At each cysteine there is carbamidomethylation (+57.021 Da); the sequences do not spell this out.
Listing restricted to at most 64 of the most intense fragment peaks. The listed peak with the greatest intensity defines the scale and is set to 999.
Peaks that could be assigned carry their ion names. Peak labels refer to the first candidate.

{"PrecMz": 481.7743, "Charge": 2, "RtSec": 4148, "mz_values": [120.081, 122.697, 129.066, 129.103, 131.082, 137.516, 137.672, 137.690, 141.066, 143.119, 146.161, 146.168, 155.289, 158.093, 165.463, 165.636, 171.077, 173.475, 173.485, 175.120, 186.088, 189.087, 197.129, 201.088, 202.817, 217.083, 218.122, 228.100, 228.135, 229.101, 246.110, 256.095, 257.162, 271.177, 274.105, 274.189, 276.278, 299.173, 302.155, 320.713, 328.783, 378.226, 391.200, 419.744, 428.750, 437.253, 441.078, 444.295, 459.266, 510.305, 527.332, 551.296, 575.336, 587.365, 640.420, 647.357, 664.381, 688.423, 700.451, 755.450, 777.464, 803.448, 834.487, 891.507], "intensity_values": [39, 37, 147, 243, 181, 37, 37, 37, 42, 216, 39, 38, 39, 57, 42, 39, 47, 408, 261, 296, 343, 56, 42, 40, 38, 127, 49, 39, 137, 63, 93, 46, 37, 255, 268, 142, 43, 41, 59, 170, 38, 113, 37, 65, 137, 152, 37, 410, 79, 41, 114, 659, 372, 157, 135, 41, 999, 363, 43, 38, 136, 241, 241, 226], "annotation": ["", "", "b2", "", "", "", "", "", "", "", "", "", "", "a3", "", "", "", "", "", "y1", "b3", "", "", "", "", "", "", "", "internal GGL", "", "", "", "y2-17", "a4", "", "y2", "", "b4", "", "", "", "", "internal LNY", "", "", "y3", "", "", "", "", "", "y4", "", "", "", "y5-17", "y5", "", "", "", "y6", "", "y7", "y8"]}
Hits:
- AGGLLNYVR: confident
PTMs: none; Chemical formula: C43H71N13O12; Theoretical neutral mass: 961.5345 Da; Precursor mass error: -0.5 ppm; Explained intensity: 43%; Bonds covered: 8 of 8

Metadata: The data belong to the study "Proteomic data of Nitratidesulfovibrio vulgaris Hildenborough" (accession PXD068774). organism=Nitratidesulfovibrio vulgaris str. Hildenborough. The sample: strain: Hildenborough DSM 644; material: whole cell pellet; treatment: no sulfamethoxazole; dose: 0 µM; medium: hydrogen, acetate, sulfate; time: day 31, late stationary phase; extract: tryptic digest of crude extract. Proteolytic enzyme: trypsin. Spectra were acquired by HCD fragmentation; the instrument was Orbitrap Fusion.